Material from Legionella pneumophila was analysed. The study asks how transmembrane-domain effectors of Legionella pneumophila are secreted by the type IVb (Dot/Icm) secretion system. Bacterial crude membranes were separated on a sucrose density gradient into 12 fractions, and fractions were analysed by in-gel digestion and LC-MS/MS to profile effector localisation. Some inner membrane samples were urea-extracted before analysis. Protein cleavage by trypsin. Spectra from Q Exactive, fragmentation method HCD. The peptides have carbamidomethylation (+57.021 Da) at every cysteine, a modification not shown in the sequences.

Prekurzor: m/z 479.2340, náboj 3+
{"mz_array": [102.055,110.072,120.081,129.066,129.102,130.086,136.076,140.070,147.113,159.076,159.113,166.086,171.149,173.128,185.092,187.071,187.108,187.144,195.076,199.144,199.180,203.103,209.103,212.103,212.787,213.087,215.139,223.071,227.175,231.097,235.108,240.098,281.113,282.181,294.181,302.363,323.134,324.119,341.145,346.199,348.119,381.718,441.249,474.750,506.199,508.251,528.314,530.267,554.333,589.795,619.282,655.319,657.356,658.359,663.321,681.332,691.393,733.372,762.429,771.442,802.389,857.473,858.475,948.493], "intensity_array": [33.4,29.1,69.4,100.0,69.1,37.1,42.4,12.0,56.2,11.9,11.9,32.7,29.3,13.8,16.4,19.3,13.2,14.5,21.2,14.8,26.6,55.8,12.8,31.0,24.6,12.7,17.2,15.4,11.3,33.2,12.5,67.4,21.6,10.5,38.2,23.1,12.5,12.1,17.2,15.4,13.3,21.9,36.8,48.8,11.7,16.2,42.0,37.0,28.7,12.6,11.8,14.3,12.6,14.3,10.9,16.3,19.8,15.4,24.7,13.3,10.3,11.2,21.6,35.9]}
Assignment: EQTEGEAHIFFK
How sure: 0.99
Modified residues: none; Formula: C65H94N16O21; Theoretical neutral mass: 1434.6779 Da; Backbone bonds with an ion: 8 of 11; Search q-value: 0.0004; Protein: Type 4 coupling protein DotL (dotL, Q5ZYC6); Residues: 552-563; Precursor neutral mass: 1434.680 Da; Stretches of unproven order: E1-Q2, T3-E4, G5-E6
What each peak is: 147.113 = y1 | 294.181 = y2 | 441.249 = y3 | 554.333 = y4 | 691.393 = y5 | 346.199 = y5++ | 762.429 = y6 | 381.718 = y6++ | 948.493 = y8 | 474.750 = y8++ | 589.795 = y10++ | 129.102 = y1-H2O | 130.086 = y1-NH3 | 530.267 = y9-H2O++ | 240.098 = b2-H2O | 341.145 = b3-H2O | 102.055 = a1 | 110.072 = imm(H) | 120.081 = imm(F)